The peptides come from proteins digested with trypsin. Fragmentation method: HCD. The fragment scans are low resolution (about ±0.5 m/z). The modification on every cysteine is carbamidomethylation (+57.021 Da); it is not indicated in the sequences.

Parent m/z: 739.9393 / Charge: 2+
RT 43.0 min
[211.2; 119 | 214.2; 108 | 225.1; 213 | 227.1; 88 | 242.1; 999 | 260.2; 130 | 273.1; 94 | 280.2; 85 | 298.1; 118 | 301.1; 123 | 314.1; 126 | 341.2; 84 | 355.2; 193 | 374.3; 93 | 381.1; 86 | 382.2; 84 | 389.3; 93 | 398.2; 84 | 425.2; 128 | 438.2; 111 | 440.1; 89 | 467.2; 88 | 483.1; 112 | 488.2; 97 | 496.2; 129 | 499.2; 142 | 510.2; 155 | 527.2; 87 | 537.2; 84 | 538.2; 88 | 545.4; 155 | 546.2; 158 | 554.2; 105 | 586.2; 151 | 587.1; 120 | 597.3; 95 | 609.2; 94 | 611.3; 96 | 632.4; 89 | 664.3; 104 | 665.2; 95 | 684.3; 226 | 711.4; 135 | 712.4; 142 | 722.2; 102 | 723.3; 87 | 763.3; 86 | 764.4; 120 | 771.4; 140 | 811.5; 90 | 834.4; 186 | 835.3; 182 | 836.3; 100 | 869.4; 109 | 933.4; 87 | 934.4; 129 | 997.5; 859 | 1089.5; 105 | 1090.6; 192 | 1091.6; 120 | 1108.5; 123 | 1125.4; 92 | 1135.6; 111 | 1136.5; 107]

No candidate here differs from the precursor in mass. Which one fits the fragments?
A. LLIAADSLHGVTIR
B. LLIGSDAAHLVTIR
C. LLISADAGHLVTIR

Best fit: A
Match counts for b and y ions: 13 for A, 7 for B and 10 for C.

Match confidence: 98%
Fragment annotation: y3+ +TIR (389.3), y4+ +V (488.2), y5+ +G (545.4), y9+ (997.5), b2+ +LL (227.1), b6+ (597.3), b7+ +S (684.3), b11+ (1090.6), b11+ isotope (1091.6)